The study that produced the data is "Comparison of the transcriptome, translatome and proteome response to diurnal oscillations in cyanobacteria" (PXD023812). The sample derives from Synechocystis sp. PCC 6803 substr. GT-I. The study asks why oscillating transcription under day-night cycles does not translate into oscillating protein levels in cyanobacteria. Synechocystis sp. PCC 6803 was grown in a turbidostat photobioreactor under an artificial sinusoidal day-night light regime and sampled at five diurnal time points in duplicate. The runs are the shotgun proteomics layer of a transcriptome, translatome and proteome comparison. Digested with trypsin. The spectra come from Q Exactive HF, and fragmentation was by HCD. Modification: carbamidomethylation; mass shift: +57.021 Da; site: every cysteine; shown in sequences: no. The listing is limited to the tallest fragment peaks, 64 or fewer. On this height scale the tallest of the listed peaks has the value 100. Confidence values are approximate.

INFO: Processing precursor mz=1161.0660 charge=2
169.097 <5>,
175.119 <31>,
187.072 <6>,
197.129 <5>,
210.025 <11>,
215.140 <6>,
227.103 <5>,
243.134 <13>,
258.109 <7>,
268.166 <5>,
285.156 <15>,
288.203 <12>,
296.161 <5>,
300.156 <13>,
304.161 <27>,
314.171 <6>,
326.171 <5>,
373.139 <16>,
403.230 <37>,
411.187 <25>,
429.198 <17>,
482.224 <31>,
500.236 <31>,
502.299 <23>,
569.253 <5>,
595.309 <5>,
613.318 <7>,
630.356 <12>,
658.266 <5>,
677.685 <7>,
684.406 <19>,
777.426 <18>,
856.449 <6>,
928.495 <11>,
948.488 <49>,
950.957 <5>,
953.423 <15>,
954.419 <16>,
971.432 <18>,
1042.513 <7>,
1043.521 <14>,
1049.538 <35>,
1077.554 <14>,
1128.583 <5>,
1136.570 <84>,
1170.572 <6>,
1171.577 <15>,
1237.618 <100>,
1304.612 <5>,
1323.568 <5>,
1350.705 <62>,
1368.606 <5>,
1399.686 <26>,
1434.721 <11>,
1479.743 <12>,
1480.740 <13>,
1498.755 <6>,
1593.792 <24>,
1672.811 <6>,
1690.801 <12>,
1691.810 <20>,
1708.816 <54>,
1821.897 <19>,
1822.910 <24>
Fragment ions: [(175.119, "y1"), (304.161, "y2"), (403.230, "y3"), (502.299, "y4"), (630.356, "y5"), (777.426, "y6"), (948.488, "y8"), (1049.538, "y9"), (1136.570, "y10"), (1237.618, "y11"), (1350.705, "y12"), (1479.743, "y13"), (1593.792, "y14"), (1708.816, "y15"), (1821.897, "y16"), (243.134, "b2"), (314.171, "b3"), (429.198, "b4"), (500.236, "b5"), (613.318, "b6"), (971.432, "b9"), (1690.801, "y15-18"), (296.161, "b3-18"), (411.187, "b4-18"), (482.224, "b5-18"), (595.309, "b6-18"), (953.423, "b9-18"), (215.140, "a2"), (187.072, "AD internal"), (258.109, "ADA internal"), (300.156, "LAD internal"), (954.419, "b9-18 iso1"), (1480.740, "y13 iso1"), (1691.810, "y15-18 iso1"), (1822.910, "y16 iso1")]
Match: ELADALS[Formyl]NELTSTGNFQVVER, 90%
Modifications: formylation on S7; Theoretical neutral mass: 2320.1183 Da; Error: -0.4 ppm; Share of listed intensity explained: 77%; Backbone bonds with an ion: 18 of 20; Protein: Sll1835 protein (sll1835, P73111); Organism: Synechocystis sp.